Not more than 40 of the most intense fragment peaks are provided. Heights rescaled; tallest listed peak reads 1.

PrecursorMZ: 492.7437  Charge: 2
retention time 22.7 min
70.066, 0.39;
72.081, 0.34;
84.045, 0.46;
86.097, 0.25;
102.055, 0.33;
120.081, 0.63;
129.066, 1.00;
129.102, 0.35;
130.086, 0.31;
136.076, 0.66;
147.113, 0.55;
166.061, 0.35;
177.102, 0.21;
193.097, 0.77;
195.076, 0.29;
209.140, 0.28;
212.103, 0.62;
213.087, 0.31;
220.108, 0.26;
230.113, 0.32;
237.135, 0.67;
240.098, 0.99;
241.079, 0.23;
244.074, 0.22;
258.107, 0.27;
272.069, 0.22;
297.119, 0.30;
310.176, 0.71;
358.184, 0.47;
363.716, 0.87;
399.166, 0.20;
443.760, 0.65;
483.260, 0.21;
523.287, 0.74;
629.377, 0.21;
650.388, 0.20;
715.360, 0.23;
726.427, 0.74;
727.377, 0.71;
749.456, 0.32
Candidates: {"EQGFGGVYK": "99%"}
Mods: none | Chemical formula: C45H65N11O14 | Precursor mass error: +1.6 ppm | Intensity explained: 44% | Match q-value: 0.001 | Taxon: Psylliodes chrysocephalus | Observed mass: 983.473 Da | Order not shown by the fragments: E1-Q2, G3-F4, G5-V7
Fragment assignments: {"b2-H2O": 240.098, "y5": 523.287, "y2": 310.176, "y7": 727.377, "Y immonium": 136.076, "F immonium": 120.081, "y1": 147.113, "E-H2O immonium": 84.045, "y1-H2O": 129.102, "V immonium": 72.081, "a1": 102.055, "a2": 230.113, "y1-NH3": 130.086, "b3-H2O": 297.119, "b2": 258.107, "b2-NH3": 241.079}

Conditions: The sample was taken from Psylliodes chrysocephalus. Experimental condition: material: whole body, adult females (pool of 4). Enzyme: trypsin. Mass spectrometer Q Exactive, fragmentation HCD.